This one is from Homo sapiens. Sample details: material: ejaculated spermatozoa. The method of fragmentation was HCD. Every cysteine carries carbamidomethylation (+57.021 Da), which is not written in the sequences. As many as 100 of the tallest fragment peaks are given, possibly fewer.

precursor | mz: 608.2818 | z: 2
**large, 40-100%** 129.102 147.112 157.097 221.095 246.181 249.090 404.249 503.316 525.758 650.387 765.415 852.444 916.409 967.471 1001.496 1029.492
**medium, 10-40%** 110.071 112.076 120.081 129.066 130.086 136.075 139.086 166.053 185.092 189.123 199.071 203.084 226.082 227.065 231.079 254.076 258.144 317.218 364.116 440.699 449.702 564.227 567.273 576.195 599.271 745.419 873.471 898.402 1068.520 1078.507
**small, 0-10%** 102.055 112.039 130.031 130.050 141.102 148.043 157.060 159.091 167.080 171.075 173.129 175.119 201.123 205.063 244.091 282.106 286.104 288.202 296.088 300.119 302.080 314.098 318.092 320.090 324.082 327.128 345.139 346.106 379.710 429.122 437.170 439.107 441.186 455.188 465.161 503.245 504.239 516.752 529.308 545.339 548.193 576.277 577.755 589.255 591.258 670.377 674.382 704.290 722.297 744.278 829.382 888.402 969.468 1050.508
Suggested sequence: M[+15.9949]TDSDFVSAVK
Probability: 99%
Monoisotopic mass: 1214.5489 Da | Intensity explained: 55% | From protein: A-kinase anchor protein 4 (AKAP4, Q5JQC9) | Position in protein: 398-408 | Protein's organism: Homo sapiens | Observed mass: 1214.549 Da
Peaks accounted for: 147.112 (y1); 246.181 (y2); 317.218 (y3); 404.249 (y4); 503.316 (y5); 650.387 (y6); 765.415 (y7); 852.444 (y8); 967.471 (y9); 1068.520 (y10); 249.090 (b2); 364.116 (b3); 129.102 (y1-H2O); 130.086 (y1-NH3); 1050.508 (y10-H2O); 525.758 (y10-H2O++); 185.092 (b2-CH4SO); 231.079 (b2-H2O); 300.119 (b3-CH4SO); 346.106 (b3-H2O); 221.095 (a2); 599.271 (precursor-H2O++); 258.144 (internal VSA); 318.092 (internal DSD); 465.161 (internal DSDF); 120.081 (imm. F)